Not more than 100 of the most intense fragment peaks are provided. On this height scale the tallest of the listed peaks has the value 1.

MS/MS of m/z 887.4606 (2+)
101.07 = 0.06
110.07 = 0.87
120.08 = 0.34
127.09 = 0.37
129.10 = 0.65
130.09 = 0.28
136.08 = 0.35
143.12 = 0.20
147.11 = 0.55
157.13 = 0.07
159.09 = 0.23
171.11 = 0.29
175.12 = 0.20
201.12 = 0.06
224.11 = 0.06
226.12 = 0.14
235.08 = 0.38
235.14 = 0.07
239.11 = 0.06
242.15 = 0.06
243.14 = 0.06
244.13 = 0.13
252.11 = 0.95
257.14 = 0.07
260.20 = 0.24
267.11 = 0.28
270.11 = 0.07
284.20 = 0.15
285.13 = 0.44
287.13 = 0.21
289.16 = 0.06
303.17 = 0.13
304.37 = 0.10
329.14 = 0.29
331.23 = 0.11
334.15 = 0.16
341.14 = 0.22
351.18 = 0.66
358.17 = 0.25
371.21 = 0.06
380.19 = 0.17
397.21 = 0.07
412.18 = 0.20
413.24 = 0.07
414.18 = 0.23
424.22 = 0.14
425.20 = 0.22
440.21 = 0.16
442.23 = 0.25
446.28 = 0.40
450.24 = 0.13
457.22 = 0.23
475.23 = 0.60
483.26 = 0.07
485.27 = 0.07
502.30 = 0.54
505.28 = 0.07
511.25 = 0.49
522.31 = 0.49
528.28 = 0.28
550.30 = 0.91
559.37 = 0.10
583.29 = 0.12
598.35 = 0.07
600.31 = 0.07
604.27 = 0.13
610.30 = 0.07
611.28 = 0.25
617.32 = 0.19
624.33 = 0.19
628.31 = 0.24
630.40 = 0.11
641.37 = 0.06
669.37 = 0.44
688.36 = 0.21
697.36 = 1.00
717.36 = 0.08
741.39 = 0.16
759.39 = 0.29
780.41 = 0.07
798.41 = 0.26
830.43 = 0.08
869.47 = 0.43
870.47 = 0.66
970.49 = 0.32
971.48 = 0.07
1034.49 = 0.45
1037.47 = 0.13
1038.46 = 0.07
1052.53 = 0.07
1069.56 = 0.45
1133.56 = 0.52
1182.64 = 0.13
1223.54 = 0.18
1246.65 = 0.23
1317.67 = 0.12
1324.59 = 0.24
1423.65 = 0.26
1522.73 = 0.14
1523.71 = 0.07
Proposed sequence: AVDK(carb)AIVM(ox)GAAADGNALK (highly likely, 85%) / (carb)-AVDKAIVM(ox)GAAADGNALK (less likely, 5%)
Molecular formula: C74H128N22O26S
Calculated monoisotopic mass: 1772.9091 Da
Share of listed intensity explained: 33%
Source protein: Peridinin-chlorophyll a-binding protein (PCP, A0A2U8YM09)
Order not fixed by the main ion series: A1-V2, D3-K4, M8-G9, G14-N15
Peaks accounted for, taking the likeliest candidate: 129.10 y1-H2O | 130.09 y1-NH3 | 143.12 a2 | 147.11 y1 | 171.11 b2 | 260.20 y2 | 284.20 int AIV | 329.14 int AAAD | 331.23 y3 | 358.17 int DK(carb)A | 440.21 b4-NH3 | 485.27 y5-NH3 | 502.30 y5 | 511.25 b5-NH3 | 528.28 b5 | 617.32 y6 | 624.33 b6-NH3 | 628.31 b13-NH3^2 | 641.37 b6 | 688.36 y7 | 741.39 y8-H2O | 759.39 y8 | 830.43 y9 | 970.49 y11-CH4SO | 1034.49 y11 | 1069.56 y12-CH4SO | 1133.56 y12 | 1182.64 y13-CH4SO | 1246.65 y13 | 1317.67 y14

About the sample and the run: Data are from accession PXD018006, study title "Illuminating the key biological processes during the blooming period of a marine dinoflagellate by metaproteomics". Source species: Prorocentrum donghaiense. Recorded for this sample: material: cells (field phytoplankton); setting: coastal sea, dinoflagellate bloom area; extract: tryptic peptides, high-pH reversed-phase fraction. The digest was prepared with trypsin. These are HCD spectra acquired on Q Exactive HF.